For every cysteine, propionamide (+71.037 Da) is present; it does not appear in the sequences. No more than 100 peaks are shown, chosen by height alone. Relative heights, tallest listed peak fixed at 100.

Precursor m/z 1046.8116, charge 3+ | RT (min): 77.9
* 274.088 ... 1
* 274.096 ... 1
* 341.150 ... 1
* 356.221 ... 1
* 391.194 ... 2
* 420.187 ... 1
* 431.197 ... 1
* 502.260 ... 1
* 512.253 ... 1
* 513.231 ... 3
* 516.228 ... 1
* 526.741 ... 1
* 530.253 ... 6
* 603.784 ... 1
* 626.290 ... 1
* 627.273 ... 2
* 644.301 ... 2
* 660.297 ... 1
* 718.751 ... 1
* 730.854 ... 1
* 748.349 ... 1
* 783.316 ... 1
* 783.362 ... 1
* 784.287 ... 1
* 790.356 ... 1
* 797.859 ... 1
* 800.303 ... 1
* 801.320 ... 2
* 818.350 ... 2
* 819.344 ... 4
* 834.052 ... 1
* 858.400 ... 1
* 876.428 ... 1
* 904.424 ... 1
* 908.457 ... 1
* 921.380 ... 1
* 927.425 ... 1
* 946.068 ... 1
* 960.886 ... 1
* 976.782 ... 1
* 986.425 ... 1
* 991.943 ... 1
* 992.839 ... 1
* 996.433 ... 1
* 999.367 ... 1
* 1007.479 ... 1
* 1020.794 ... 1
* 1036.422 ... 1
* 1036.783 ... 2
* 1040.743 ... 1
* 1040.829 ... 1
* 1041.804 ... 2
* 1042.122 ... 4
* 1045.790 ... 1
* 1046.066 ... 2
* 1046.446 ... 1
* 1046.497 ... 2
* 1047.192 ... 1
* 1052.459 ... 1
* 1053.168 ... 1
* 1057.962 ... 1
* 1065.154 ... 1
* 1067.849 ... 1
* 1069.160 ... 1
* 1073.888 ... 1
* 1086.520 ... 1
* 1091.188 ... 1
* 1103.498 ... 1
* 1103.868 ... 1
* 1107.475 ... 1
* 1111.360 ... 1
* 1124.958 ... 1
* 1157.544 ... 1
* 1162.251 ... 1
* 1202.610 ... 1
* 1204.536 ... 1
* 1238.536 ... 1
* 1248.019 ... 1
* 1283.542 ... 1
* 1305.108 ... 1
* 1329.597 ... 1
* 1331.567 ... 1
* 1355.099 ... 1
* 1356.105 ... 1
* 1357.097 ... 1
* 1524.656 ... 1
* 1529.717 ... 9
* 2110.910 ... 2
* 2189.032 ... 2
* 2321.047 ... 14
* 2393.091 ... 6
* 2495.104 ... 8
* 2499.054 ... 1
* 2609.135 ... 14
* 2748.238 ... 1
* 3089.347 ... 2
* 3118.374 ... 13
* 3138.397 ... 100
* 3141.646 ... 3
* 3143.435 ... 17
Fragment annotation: 391.194 = y3 +SRE; 1204.536 = y10; 660.297 = y11^2+ +D; 1529.717 = y13 +PL; 904.424 = y15^2+ +FM; 2110.910 = y17 +EC; 2321.047 = y19 +PI; 2495.104 = y20 +C; 2609.135 = y21 +N; 431.197 = b4; 530.253 = b5 +V; 644.301 = b6 +N; 818.350 = b7 +C; 1157.544 = b10 +PIE; 1331.567 = b11 +C; 2748.238 = b23; 1103.498 = y18-H2O^2+; 512.253 = b5-H2O; 513.231 = b5-NH3; 626.290 = b6-H2O; 627.273 = b6-NH3; 801.320 = b7-NH3; 502.260 = a5; 790.356 = a7; 3138.397 = precursor
Proposed peptides: {"TNTNVNCPIECFMPLDVQADREDSRE": "90%"}
Formula: C128H204N38O48S3
Calculated mass: 3137.3852 Da
Precursor mass error: +8.8 ppm
Bonds covered: 11 of 25
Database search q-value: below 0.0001
Protein: Fibronectin (FN1, P02751)
Taxon: Homo sapiens

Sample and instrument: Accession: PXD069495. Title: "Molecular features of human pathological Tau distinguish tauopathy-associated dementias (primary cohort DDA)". Taxon: Homo sapiens. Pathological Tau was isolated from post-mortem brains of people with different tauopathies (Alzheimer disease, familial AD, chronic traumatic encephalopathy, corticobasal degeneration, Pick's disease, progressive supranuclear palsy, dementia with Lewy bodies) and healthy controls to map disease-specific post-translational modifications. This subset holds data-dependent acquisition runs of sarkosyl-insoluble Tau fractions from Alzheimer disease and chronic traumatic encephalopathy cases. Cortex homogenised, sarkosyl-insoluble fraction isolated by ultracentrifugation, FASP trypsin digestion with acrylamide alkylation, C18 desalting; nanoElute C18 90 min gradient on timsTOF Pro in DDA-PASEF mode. Conditions of this sample: material: cerebral cortex; clinical group: Alzheimer disease; extract: sarkosyl-insoluble fraction. Protease used: trypsin. The mass spectrometer used for acquisition was timsTOF Pro.